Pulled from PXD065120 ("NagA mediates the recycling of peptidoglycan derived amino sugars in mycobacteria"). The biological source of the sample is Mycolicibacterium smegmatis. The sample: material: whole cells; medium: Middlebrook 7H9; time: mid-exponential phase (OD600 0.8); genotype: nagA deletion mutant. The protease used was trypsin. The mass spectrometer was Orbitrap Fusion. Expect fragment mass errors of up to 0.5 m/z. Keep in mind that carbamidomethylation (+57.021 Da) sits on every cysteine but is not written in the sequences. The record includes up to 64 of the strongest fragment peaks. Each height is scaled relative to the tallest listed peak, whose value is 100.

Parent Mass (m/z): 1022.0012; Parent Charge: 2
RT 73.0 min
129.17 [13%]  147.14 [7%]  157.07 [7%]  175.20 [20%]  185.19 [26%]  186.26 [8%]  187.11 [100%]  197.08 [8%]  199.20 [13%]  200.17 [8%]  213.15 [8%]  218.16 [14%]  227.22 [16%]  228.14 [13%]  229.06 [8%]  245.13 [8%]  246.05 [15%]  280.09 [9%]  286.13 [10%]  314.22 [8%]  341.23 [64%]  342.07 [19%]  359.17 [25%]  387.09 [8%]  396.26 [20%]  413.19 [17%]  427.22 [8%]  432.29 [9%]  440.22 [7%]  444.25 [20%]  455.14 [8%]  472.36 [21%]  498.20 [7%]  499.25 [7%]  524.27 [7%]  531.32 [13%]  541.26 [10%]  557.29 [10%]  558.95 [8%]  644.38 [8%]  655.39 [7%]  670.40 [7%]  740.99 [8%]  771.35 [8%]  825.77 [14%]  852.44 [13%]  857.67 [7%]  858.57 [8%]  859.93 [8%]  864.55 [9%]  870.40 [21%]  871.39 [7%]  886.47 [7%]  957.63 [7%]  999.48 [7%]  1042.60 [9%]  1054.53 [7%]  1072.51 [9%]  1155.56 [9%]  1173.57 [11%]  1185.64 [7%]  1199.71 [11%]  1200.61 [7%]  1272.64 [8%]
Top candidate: LLNMISADEPDAEKETVPA
ID confidence: 0.99
Cleavages seen: 7 of 18
Protein match: 2-nitropropane dioxygenase NPD (MSMEI_5048, I7G701)
Position in protein: 319-337
Order not shown by the fragments: I5-D8, E9-D11, A12-T16, P18-A19
Identified fragments:
129.17 [13%] [?]  147.14 [7%] [?]  157.07 [7%] [?]  175.20 [20%] [?]  185.19 [26%] [?]  186.26 [8%] [?]  187.11 [100%] [y2]  197.08 [8%] [?]  199.20 [13%] [a2]  200.17 [8%] [?]  213.15 [8%] [?]  218.16 [14%] [?]  227.22 [16%] [b2]  228.14 [13%] [?]  229.06 [8%] [?]  245.13 [8%] [?]  246.05 [15%] [?]  280.09 [9%] [?]  286.13 [10%] [y3]  314.22 [8%] [?]  341.23 [64%] [b3]  342.07 [19%] [?]  359.17 [25%] [?]  387.09 [8%] [?]  396.26 [20%] [?]  413.19 [17%] [?]  427.22 [8%] [?]  432.29 [9%] [?]  440.22 [7%] [?]  444.25 [20%] [a4]  455.14 [8%] [b4-NH3]  472.36 [21%] [b4]  498.20 [7%] [y5-H2O]  499.25 [7%] [?]  524.27 [7%] [?]  531.32 [13%] [?]  541.26 [10%] [?]  557.29 [10%] [a5]  558.95 [8%] [?]  644.38 [8%] [?]  655.39 [7%] [b6-NH3]  670.40 [7%] [?]  740.99 [8%] [?]  771.35 [8%] [?]  825.77 [14%] [?]  852.44 [13%] [?]  857.67 [7%] [?]  858.57 [8%] [b8]  859.93 [8%] [?]  864.55 [9%] [?]  870.40 [21%] [?]  871.39 [7%] [?]  886.47 [7%] [?]  957.63 [7%] [?]  999.48 [7%] [?]  1042.60 [9%] [?]  1054.53 [7%] [?]  1072.51 [9%] [?]  1155.56 [9%] [?]  1173.57 [11%] [?]  1185.64 [7%] [y11]  1199.71 [11%] [b11]  1200.61 [7%] [b11 iso1]  1272.64 [8%] [?]